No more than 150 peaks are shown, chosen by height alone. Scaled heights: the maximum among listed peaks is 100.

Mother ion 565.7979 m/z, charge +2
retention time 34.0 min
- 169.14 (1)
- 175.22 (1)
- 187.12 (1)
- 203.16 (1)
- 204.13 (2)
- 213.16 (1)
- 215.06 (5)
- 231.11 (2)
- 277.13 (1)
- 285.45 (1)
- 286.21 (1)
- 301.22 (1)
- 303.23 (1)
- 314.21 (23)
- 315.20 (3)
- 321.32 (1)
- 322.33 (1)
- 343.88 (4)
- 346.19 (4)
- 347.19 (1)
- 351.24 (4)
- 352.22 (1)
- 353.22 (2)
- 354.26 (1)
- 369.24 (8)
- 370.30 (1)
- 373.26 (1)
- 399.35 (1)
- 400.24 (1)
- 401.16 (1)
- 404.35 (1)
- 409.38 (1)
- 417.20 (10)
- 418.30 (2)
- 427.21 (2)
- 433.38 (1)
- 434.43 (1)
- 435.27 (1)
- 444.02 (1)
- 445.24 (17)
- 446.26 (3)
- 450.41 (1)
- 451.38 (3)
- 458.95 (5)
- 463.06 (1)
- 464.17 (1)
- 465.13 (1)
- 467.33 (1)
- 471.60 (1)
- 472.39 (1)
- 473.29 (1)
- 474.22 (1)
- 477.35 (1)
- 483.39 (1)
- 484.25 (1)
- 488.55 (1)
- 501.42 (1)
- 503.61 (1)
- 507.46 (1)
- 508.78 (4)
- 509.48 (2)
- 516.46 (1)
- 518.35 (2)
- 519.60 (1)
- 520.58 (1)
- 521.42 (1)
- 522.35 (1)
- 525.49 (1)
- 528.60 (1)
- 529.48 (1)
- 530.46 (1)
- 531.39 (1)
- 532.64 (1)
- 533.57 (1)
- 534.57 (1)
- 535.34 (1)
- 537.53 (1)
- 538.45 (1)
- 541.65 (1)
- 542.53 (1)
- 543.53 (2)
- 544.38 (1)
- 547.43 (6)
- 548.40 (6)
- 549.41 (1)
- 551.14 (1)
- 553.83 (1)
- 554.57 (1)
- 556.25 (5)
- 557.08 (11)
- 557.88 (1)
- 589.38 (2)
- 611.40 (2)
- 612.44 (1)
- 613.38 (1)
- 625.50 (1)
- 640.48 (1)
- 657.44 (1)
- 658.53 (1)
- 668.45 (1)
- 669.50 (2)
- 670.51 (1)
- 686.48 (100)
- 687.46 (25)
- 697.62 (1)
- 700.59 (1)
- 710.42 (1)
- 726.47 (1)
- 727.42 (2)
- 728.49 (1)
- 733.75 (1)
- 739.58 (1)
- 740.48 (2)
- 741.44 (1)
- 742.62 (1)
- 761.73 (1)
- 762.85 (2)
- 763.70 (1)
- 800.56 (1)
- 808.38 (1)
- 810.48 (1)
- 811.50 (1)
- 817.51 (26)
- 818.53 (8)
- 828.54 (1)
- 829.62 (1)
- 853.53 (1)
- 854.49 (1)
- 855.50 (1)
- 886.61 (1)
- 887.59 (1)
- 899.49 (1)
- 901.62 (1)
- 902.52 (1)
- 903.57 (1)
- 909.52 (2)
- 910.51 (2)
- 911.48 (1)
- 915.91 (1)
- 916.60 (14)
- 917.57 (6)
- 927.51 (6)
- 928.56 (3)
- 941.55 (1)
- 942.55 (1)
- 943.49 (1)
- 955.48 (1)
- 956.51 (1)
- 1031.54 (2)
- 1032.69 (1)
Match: VDVMPANTVKG
P(correct): 0.99
PTMs: none
Calculated monoisotopic mass: 1129.5801 Da
Error: +1.0 ppm
Backbone bonds with an ion: 5 of 10
Observed mass: 1129.581 Da
Termini: one end was not made by the enzyme
Fragment ions:
| m/z | ion |
|---|---|
| 686.48 | y7 |
| 817.51 | y8 |
| 687.46 | y7 M+1 |
| 314.21 | b3 |
| 445.24 | b4 |
| 916.60 | y9 |
| 557.08 | precursor-H2O(2+) |
| 417.20 | a4 |
| 818.53 | y8 M+1 |
| 927.51 | b9 |
| 917.57 | y9 M+1 |
| 458.95 | y9(2+) |
| 215.06 | b2 |
| 343.88 | y7(2+) |
| 446.26 | b4 M+1 |
| 928.56 | b9 M+1 |
| 910.51 | b9-NH3 |
| 1031.54 | y10 |
| 204.13 | y2 |
| 1032.69 | y10 M+1 |
| 911.48 | b9-NH3 M+1 |

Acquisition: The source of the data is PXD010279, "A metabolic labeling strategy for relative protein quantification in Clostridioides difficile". The sample under study is from Clostridioides difficile 630. The sample: strain: 630Δerm; material: cells; extract: cytosolic protein fraction; medium: brain heart infusion (BHI) complex medium; time: late exponential phase; internal standard: 15N-labelled cells grown on 15N-CDCM. The protein sample was treated with trypsin for digestion. For these measurements the instrument was LTQ Orbitrap Velos and fragmentation was done by CID. Fragment masses are of low resolution, good to about 0.5 m/z.